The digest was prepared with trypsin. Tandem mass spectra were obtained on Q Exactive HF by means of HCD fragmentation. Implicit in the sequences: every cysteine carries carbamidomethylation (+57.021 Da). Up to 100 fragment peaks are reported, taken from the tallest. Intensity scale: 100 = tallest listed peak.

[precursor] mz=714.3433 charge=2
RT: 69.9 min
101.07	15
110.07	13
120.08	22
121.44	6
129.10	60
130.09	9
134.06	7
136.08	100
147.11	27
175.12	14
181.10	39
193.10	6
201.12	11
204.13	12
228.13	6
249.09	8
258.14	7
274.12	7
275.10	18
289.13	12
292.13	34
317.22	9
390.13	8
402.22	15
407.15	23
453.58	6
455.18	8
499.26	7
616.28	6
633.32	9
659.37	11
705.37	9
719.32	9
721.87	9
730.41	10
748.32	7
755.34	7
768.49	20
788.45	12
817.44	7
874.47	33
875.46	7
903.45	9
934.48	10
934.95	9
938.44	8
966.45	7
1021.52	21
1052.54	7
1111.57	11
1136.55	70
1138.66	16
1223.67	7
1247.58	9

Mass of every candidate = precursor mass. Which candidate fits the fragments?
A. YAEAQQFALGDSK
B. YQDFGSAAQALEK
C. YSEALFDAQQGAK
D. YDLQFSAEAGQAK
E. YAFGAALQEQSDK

Option B. Looking at matched b and y ions, we get 1 for A, 9 for B, 1 for C, 1 for D and 1 for E.

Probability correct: 99%
Assignments: y1 147.11, y6 659.37, y7 730.41, y8 817.44, y9 874.47, y10 1021.52, y11 1136.55, b2 292.13, b3 407.15, y1-H2O 129.10, y1-NH3 130.09, y2-H2O 258.14, y12-NH3 1247.58, b2-H2O 274.12, b2-NH3 275.10, b3-NH3 390.13, imm Q 101.07, imm F 120.08, imm Y 136.08